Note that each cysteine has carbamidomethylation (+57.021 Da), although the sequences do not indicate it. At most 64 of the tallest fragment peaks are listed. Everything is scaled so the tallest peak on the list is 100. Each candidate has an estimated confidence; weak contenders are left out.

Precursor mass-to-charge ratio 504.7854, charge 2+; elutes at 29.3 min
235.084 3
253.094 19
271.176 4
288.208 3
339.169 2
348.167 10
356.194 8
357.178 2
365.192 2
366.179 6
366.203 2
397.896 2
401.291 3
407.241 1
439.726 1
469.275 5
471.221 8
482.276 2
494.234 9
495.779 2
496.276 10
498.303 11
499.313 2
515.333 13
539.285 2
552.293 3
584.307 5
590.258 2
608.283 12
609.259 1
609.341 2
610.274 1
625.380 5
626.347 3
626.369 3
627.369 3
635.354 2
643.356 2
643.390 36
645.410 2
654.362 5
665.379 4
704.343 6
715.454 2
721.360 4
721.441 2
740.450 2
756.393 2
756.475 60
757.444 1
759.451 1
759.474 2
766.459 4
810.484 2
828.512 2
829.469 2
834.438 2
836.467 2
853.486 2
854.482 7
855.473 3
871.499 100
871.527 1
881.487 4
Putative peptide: HDIQNLLR (tentative) or HDLQNLLR (tentative)
Mass alone cannot separate the I and L versions.
Interpreted peaks (best match):
235.084 b_2-H2O
253.094 b_2
271.176 y_2-NH3
288.208 y_2
348.167 b_3-H2O
356.194 internal-IQN
357.178 internal-DIQ
366.179 b_3
401.291 y_3
469.275 internal-IQNL
471.221 internal-DIQN
494.234 b_4
495.779 precursor-H2O 2+
496.276 precursor-NH3 2+
498.303 y_4-NH3
515.333 y_4
590.258 b_5-H2O
608.283 b_5
626.369 y_5-NH3
643.390 y_5
704.343 b_6-NH3
721.360 b_6
756.475 y_6
834.438 b_7
853.486 y_7-H2O
854.482 y_7-NH3
871.499 y_7

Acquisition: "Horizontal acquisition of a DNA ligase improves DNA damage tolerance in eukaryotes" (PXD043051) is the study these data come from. The sample derives from Adineta vaga. Sample details: material: whole animal soluble protein extract. Digestion of the proteins employed trypsin. These spectra were measured on timsTOF Pro.